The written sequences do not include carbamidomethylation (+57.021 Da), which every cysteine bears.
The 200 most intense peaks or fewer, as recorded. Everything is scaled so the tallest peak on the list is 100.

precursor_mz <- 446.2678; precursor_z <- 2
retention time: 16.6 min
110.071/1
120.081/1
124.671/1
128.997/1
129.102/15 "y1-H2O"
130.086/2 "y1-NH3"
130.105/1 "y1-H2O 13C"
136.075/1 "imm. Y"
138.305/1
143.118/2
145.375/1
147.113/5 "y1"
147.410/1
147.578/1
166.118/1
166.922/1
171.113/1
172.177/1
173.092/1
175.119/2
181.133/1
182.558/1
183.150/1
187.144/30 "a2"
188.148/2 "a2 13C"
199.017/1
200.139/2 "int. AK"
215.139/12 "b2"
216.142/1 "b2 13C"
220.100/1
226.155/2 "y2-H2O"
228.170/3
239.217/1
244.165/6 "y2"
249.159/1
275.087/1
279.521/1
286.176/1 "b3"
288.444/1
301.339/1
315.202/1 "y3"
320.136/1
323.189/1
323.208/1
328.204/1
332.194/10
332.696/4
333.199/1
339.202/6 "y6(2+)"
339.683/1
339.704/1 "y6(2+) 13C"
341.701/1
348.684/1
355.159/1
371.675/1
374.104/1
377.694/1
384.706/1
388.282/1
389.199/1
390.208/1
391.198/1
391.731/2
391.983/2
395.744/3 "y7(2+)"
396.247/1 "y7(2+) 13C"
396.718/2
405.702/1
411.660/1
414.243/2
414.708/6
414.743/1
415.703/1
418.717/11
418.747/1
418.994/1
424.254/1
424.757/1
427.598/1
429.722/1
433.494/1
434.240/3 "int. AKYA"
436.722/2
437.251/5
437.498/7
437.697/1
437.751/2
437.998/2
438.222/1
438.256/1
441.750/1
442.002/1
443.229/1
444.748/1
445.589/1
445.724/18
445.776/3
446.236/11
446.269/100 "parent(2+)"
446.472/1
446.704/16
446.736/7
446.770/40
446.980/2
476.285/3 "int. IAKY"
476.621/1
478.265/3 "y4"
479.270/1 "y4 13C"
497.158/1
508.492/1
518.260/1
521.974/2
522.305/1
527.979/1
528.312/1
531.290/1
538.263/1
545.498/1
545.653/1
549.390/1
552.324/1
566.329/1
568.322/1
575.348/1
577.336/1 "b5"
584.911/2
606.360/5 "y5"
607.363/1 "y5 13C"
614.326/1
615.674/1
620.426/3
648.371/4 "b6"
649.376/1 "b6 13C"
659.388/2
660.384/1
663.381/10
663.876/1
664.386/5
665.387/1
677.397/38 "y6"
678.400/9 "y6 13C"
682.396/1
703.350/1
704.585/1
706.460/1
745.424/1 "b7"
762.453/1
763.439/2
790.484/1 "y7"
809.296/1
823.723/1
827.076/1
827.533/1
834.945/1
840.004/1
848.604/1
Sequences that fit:
* TIAKYAPK [0.99]
Mods: none
Elemental formula: C42H70N10O11
Error: -1.7 ppm
Share of listed intensity explained: 51%
Cleavages seen: 7 of 7
Measured neutral mass: 890.521 Da
Residues whose order the peaks leave open: none

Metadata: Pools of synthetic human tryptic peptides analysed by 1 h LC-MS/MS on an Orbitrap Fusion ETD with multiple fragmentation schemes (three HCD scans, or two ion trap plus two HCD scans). Sample details: run type: standard. Fragment ions were generated by HCD. Material: synthetic peptides.